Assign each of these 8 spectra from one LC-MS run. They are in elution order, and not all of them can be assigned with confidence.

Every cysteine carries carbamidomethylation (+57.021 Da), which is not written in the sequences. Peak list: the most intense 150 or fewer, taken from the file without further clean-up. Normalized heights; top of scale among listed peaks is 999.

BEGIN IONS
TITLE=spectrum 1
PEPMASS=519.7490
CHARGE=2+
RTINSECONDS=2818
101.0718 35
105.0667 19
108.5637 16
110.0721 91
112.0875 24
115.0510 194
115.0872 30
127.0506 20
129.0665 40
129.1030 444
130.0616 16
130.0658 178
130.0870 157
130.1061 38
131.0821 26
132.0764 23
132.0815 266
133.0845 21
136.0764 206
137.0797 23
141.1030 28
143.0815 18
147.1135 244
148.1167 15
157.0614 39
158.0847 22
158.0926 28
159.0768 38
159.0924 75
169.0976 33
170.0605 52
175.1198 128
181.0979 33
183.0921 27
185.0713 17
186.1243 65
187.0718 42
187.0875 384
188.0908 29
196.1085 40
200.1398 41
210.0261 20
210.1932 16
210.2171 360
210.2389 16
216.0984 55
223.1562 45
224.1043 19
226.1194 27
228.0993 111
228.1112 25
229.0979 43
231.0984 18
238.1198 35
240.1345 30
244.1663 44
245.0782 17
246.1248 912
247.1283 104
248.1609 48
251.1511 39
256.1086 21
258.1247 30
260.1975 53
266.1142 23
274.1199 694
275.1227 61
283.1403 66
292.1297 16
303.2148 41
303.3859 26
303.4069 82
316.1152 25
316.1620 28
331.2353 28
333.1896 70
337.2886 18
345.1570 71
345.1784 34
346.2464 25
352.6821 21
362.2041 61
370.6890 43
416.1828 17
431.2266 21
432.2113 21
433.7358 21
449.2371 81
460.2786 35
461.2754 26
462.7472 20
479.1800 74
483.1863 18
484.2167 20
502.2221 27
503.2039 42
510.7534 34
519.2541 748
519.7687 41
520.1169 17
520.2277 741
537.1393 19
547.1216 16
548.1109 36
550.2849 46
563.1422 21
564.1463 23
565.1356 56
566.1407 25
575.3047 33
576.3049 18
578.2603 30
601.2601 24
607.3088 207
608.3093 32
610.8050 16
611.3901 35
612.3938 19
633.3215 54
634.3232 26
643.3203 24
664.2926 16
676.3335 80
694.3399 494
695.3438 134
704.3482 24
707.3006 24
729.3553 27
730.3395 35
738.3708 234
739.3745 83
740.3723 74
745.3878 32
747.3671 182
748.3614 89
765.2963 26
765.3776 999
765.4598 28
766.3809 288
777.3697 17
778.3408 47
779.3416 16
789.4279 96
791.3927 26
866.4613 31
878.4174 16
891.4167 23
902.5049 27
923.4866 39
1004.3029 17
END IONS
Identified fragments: y1 +K 147.1135; y2 +T 248.1609; y3 +N 362.2041; y4 +S 449.2371; y5 +T 550.2849; y6 +G 607.3088; y7 +S 694.3399; y8 +A 765.3776; b2 +SW 274.1199; b3 +A 345.1570; y1-H2O 129.1030; y1-NH3 130.0870; y3-NH3 345.1784; y4-H2O 431.2266; y4-NH3 432.2113; y7-H2O 676.3335; y8-H2O 747.3671; b2-H2O 256.1086; a2 246.1248; internal AS-CO 131.0821; internal AS 159.0768; internal NT 216.0984; internal WA 258.1247; imm. W 159.0924; y1 M+1 148.1167; a2 M+1 247.1283; b2 M+1 275.1227; y6 M+1 608.3093; y7 M+1 695.3438; y8 M+1 766.3809
Putative peptide: SWASGTSNTK - secure
Error: +5.4 ppm; Explained intensity: 44%

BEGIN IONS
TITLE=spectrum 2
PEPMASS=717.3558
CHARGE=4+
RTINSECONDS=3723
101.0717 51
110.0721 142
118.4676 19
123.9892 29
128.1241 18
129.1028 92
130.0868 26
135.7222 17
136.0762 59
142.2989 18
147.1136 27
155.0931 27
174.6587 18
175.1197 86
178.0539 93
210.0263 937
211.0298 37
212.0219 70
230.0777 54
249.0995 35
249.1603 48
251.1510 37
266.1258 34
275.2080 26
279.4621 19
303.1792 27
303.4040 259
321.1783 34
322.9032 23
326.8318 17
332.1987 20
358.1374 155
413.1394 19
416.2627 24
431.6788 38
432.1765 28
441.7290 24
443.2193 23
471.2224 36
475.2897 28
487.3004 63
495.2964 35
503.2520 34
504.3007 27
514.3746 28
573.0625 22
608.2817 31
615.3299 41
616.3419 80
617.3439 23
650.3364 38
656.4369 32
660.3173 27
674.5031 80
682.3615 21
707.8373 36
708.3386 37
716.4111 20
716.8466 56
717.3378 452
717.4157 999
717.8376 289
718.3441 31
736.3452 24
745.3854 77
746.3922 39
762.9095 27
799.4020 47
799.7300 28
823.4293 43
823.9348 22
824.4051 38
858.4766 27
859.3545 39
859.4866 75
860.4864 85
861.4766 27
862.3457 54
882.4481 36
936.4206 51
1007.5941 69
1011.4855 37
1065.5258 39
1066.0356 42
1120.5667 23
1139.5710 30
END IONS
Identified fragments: y1 +R 175.1197; y2 +Q 303.1792; y3 +I 416.2627; y4 +A 487.3004; y5 +E 616.3419; y6 +E 745.3854; y7 +H 882.4481; y7 2+ 441.7290; y8 +E 1011.4855; y13 2+ 823.4293; y17 2+ 1065.5258; b2 +ND 230.0777; b3 +Q 358.1374; b4 +I 471.2224; b5 +H 608.2817; b6 +Q 736.3452; b8 +AE 936.4206; y11-NH3 2+ 682.3615; y18-H2O 2+ 1120.5667; imm. Q 101.0717; imm. H 110.0721; y5 M+1 617.3439; y6 M+1 746.3922; y13 2+ M+1 823.9348; y17 2+ M+1 1066.0356
Putative peptide: NDQIHQAEFHHQQIKEHEEAIQR via the M+1 peak - secure
Explained intensity: 20%

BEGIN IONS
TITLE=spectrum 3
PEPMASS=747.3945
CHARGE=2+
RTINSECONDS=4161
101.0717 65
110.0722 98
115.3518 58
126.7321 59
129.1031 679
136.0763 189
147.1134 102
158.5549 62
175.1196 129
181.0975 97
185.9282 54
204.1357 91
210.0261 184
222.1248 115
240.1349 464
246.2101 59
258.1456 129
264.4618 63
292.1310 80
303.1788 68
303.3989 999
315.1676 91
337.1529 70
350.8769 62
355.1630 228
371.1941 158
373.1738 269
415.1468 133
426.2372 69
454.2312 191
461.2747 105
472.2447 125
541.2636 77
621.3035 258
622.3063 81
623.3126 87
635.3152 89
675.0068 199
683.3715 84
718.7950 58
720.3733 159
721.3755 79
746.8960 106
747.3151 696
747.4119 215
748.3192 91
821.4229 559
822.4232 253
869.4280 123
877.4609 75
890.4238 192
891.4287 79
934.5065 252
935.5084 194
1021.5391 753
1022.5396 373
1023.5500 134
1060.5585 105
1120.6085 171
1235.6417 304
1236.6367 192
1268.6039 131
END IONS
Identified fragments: y1 +K 147.1134; y4 +SQV 461.2747; y5 +C 621.3035; y6 +V 720.3733; y7 +T 821.4229; y8 +I 934.5065; y9 +S 1021.5391; y10 +V 1120.6085; y11 +D 1235.6417; b2 +EK 258.1456; b3 +D 373.1738; b4 +V 472.2447; y1-H2O 129.1031; b2-H2O 240.1349; b3-H2O 355.1630; b4-H2O 454.2312; b5-H2O 541.2636; prec 2+ 746.8960; internal SQV 315.1676; imm. Q 101.0717; y5 M+1 622.3063; y6 M+1 721.3755; y7 M+1 822.4232; y8 M+1 935.5084; y9 M+1 1022.5396; y9 M+2 1023.5500; y11 M+1 1236.6367
Putative peptide: EKDVSITVCSQVK via the M+1 peak - secure
Explained intensity: 56%

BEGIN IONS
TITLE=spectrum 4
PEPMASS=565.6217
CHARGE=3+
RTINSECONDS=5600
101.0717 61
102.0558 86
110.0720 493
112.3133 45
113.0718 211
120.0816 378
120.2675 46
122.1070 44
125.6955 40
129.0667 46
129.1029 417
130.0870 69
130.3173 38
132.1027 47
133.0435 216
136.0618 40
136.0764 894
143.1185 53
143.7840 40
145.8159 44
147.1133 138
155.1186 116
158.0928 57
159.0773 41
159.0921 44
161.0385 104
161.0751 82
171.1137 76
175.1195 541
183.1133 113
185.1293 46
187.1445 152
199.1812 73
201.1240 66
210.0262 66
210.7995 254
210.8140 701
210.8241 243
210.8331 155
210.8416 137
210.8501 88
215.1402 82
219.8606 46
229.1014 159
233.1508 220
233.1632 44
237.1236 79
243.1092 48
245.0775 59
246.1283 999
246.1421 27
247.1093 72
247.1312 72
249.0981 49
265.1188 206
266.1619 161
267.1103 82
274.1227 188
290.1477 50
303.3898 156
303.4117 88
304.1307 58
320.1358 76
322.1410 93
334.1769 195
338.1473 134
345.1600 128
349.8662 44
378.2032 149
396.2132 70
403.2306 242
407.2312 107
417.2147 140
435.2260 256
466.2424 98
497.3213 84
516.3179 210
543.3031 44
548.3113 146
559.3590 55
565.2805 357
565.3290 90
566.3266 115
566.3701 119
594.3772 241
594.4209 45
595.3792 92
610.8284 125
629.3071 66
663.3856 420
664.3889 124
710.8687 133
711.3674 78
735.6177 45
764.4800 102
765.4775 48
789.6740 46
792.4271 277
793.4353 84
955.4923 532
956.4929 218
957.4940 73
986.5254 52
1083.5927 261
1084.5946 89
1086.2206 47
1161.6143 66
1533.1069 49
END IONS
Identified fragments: y1 +R 175.1195; y2 +D 290.1477; y3 +L 403.2306; y4 +I 516.3179; y5 +F 663.3856; y6 +E 792.4271; y7 +Y 955.4923; y8 +K 1083.5927; y9 2+ +H 610.8284; y11 2+ +AE 710.8687; b2 +CL 274.1227; b3 +A 345.1600; y1-NH3 158.0928; a1 133.0435; a2 246.1283; internal LA 185.1293; internal EH-H2O 249.0981; internal HK 266.1619; internal EH 267.1103; internal AEH-H2O 320.1358; internal AEH 338.1473; internal AEHK 466.2424; imm. E 102.0558; imm. H 110.0720; imm. F 120.0816; imm. Y 136.0764; a2 M+1 247.1312; y5 M+1 664.3889; y11 2+ M+1 711.3674; y6 M+1 793.4353; y7 M+1 956.4929; y7 M+2 957.4940; y8 M+1 1084.5946
Putative peptide: CLAEHKYEFILDR via the M+1 peak - secure
Explained intensity: 48%

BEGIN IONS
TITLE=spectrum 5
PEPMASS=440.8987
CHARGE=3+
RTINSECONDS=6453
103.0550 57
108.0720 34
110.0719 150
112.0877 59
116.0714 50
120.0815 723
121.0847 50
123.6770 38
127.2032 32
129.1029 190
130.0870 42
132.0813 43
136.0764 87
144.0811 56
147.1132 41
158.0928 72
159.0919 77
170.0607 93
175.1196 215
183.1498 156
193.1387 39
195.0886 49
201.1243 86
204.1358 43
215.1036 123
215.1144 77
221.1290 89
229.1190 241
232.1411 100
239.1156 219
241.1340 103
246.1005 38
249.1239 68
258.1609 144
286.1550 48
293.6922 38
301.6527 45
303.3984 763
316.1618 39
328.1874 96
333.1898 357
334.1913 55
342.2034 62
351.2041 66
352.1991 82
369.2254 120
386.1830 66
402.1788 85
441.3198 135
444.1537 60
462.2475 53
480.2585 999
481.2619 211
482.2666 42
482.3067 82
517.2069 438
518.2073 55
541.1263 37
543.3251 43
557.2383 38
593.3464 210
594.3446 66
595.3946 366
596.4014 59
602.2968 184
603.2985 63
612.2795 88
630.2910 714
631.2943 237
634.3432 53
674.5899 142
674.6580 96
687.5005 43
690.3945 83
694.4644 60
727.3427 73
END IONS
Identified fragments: y1 +R 175.1196; y2 +G 232.1411; y3 +T 333.1898; y4 +F 480.2585; y5 +I 593.3464; y6 +P 690.3945; b2 +TH 239.1156; b3 +Y 402.1788; b4 +D 517.2069; b5 +L 630.2910; b6 +P 727.3427; y1-NH3 158.0928; y2-NH3 215.1144; y3-NH3 316.1618; y4-H2O 462.2475; b5-H2O 612.2795; a5 602.2968; internal DL-CO 201.1243; internal FT-CO 221.1290; internal DL 229.1190; internal FT 249.1239; imm. H 110.0719; imm. R-NH3 112.0877; imm. F 120.0815; imm. Y 136.0764; imm. F M+1 121.0847; y3 M+1 334.1913; y4 M+1 481.2619; y4 M+2 482.2666; b4 M+1 518.2073; y5 M+1 594.3446; a5 M+1 603.2985; b5 M+1 631.2943
Putative peptide: THYDLPIFTGR via the M+1 peak - secure
Explained intensity: 61%

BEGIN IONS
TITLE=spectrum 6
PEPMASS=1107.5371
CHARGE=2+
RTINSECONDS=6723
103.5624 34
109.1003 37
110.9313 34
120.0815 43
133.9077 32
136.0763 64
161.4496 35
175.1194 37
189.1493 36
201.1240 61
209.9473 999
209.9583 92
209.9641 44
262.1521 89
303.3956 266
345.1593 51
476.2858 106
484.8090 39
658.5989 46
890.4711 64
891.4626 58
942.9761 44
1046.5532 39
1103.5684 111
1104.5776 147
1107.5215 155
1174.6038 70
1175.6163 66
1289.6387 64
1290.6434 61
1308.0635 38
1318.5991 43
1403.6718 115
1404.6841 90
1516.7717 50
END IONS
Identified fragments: y1 +R 175.1194; y2 +S 262.1521; y4 +TI 476.2858; y8 890.4711; y10 +GV 1046.5532; y11 +G 1103.5684; y12 +A 1174.6038; y13 +D 1289.6387; y14 +N 1403.6718; y15 +L 1516.7717; b2 +TV 201.1240; internal CAL 345.1593; imm. Y 136.0763; y11 M+1 1104.5776; y12 M+1 1175.6163; y13 M+1 1290.6434; y14 M+1 1404.6841
Putative peptide: TVYTCALNDAGGVEADVTISR via the M+2 peak - secure
Explained intensity: 38%

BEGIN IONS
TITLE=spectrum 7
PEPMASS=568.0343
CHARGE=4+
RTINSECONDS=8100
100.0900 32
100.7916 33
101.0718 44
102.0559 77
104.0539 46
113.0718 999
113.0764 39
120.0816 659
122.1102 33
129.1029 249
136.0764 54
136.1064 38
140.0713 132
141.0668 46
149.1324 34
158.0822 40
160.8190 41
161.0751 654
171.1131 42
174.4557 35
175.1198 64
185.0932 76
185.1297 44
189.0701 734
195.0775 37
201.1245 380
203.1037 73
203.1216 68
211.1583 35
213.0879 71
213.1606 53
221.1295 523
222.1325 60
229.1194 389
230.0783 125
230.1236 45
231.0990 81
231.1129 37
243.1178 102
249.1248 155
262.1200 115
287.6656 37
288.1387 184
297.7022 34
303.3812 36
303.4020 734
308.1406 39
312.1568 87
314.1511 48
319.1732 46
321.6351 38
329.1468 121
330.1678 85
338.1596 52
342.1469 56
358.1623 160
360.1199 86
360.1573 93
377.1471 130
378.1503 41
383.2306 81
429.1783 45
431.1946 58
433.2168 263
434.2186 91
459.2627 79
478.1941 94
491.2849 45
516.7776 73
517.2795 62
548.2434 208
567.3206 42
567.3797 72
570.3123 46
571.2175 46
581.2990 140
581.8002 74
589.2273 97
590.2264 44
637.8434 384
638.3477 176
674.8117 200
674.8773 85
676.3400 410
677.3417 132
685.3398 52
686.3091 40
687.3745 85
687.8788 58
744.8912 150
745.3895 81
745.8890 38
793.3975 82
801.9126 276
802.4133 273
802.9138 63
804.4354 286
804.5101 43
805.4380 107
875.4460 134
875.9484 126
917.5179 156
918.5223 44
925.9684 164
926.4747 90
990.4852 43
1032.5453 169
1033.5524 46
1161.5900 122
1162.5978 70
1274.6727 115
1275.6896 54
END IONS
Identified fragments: y1 +R 175.1198; y3 +GS 319.1732; y4 +N 433.2168; y5 +D 548.2434; y6 +K 676.3400; y7 +K 804.4354; y8 +I 917.5179; y8 2+ 459.2627; y9 +D 1032.5453; y9 2+ 516.7776; y10 +E 1161.5900; y10 2+ 581.2990; y11 +L 1274.6727; y11 2+ 637.8434; y12 2+ +V 687.3745; y13 2+ +D 744.8912; y14 2+ +N 801.9126; y15 2+ +F 875.4460; y16 2+ +T 925.9684; y17 2+ +E 990.4852; b2 +GM 189.0701; b3 +V 288.1387; y14-NH3 2+ 793.3975; a2 161.0751; internal VE-CO 201.1245; internal ET-CO 203.1037; internal ET-H2O 213.0879; internal VL 213.1606; internal TF-CO 221.1295; internal VE 229.1194; internal ND 230.0783; internal ET 231.0990; internal TF-H2O 231.1129; internal TF 249.1248; internal FN 262.1200; internal VET-H2O 312.1568; internal NDV 329.1468; internal VET 330.1678; internal MVE-H2O 342.1469; internal LED 358.1623; internal MVE 360.1573; internal FND 377.1471; internal TFND 478.1941; imm. E 102.0559; imm. M 104.0539; imm. F 120.0816; internal TF-CO M+1 222.1325; internal VE M+1 230.1236; internal FND M+1 378.1503; y4 M+1 434.2186; y9 2+ M+1 517.2795; y10 2+ M+1 581.8002; y11 2+ M+1 638.3477; y6 M+1 677.3417; y12 2+ M+1 687.8788; y13 2+ M+1 745.3895; y13 2+ M+2 745.8890; y14 2+ M+1 802.4133; y14 2+ M+2 802.9138; y7 M+1 805.4380; y15 2+ M+1 875.9484; y8 M+1 918.5223; y16 2+ M+1 926.4747; y9 M+1 1033.5524; y10 M+1 1162.5978
Putative peptide: GMVETFNDVLEDIKKDNGSR via the M+2 peak - secure
Explained intensity: 70%

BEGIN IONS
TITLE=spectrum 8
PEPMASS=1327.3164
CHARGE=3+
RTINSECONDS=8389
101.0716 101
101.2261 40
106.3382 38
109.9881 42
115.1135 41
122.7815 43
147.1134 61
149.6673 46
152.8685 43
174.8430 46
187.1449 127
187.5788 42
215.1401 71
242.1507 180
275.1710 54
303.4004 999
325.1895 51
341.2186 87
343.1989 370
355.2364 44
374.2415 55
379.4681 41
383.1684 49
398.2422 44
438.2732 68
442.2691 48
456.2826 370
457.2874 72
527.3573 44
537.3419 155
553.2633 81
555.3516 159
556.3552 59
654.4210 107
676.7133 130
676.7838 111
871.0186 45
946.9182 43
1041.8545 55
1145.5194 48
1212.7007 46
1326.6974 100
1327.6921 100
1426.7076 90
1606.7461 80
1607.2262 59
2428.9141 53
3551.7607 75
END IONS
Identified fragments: y1 +K 147.1134; y2 +Q 275.1710; y3 +V 374.2415; b2 +TI 215.1401; b3 +Q 343.1989; b4 +L 456.2826; b5 +V 555.3516; b6 +V 654.4210; b3-H2O 325.1895; b4-H2O 438.2732; b5-H2O 537.3419; a2 187.1449; a5 527.3573; internal QLV 341.2186; internal IQL 355.2364; imm. Q 101.0716; b4 M+1 457.2874; b5 M+1 556.3552
Putative peptide: TIQLVVNPN[Deamidated]GNVGFTYEHSPAEGQPIAMMMDYVVQK via the M+1 peak - uncertain or TIQLVVNPNGN[Deamidated]VGFTYEHSPAEGQPIAMMMDYVVQK via the M+1 peak - outside chance or TIQLVVN[Deamidated]PNGNVGFTYEHSPAEGQPIAMMMDYVVQK via the M+1 peak - outside chance

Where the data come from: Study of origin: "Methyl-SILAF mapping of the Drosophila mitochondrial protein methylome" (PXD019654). The specimen is from Drosophila melanogaster. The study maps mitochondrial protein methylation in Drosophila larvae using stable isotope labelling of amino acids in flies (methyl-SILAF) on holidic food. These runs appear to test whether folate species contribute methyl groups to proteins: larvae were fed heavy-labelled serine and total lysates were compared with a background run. enzyme=trypsin. Fragmentation mode: HCD.